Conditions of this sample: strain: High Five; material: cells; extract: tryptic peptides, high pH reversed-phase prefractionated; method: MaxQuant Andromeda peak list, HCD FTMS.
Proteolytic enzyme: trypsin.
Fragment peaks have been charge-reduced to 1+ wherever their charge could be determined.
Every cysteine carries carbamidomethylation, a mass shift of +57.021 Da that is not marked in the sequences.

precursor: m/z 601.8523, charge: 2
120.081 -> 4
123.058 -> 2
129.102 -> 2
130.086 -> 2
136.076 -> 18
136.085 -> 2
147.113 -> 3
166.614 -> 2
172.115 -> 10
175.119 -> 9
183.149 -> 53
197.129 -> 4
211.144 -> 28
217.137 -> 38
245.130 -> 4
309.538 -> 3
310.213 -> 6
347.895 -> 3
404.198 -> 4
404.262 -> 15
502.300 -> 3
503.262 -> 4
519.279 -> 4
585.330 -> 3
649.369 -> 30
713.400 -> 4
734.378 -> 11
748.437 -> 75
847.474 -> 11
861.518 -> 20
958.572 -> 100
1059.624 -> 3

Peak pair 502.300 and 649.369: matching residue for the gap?
With a residue mass of 147.068, phenylalanine (F) matches the gap of 147.069.

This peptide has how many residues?
Residues: 10.

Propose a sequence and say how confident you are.
MLPIVFQQVK (99%)

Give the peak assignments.
120.08 Imm-F | 129.10 y_1-H2O | 130.09 y_1-NH3 | 147.11 y_1 | 183.15 int. LP-CO | 211.14 int. LP | 217.14 a_2 | 245.13 b_2 | 310.21 int. PIV | 502.30 y_4 | 503.26 int. VFQQ | 649.37 y_5 | 713.40 int. PIVFQQ | 748.44 y_6 | 861.52 y_7 | 958.57 y_8

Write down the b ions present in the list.
b2.

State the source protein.
Protein argonaute-2-like (LOC113497680, A0A7E5VYF7, Trichoplusia ni), residues 306 to 315.

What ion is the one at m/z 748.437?
m/z 748.437 is identified as y_6, representing the last 6 residues (VFQQVK), charge 1+.

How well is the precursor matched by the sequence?
The expected m/z is 601.8519, making the error +0.6 ppm.